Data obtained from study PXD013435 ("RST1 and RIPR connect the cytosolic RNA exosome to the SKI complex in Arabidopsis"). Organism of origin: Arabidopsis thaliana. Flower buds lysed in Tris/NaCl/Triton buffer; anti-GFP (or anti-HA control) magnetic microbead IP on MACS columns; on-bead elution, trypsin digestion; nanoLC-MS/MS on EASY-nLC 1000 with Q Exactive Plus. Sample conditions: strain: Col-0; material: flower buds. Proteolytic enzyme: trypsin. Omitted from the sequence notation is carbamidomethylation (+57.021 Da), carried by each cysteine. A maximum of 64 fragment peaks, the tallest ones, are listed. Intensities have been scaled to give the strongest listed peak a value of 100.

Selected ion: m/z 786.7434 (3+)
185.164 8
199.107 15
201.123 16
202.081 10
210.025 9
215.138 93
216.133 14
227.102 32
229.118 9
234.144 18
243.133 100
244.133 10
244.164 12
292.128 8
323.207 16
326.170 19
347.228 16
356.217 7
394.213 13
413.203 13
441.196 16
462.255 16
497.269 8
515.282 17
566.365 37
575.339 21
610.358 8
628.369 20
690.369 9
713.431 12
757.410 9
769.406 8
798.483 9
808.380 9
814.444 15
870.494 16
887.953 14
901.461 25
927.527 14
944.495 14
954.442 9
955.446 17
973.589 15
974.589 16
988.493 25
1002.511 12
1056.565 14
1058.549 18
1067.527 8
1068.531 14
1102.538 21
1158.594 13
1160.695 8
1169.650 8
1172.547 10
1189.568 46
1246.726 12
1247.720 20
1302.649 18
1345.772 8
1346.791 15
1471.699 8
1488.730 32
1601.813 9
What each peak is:
- 234.144: y2 +SK
- 347.228: y3 +L
- 462.255: y4 +D
- 575.339: y5 +L
- 690.369: y6 +D
- 394.213: y7^2+ +P
- 901.461: y8 +N
- 988.493: y9 +S
- 1102.538: y10 +N
- 1189.568: y11 +S
- 1302.649: y12 +L
- 1488.730: y13 +W
- 1601.813: y14 +I
- 944.495: y17^2+ +ASK
- 1058.549: y19^2+ +LD
- 243.133: b2 +LE
- 356.217: b3 +L
- 757.410: b7
- 870.494: b8 +I
- 1056.565: b9 +W
- 1169.650: b10 +L
- 216.133: y2-H2O
- 769.406: y7-H2O
- 1172.547: y11-NH3
- 1471.699: y13-NH3
- 215.138: a2
- 201.123: internal LS
- 202.081: internal SN
- 229.118: internal LD
- 326.170: internal PDL
- 441.196: internal PDLD
Best candidate: LELDASKIWLSNSNPDLDLSK, 99%
PTMs: none
Intensity explained: 59%
Bond coverage: 16 of 20
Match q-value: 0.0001
Order not fixed by the main ion series: L1-E2, A5-K7, S20-K21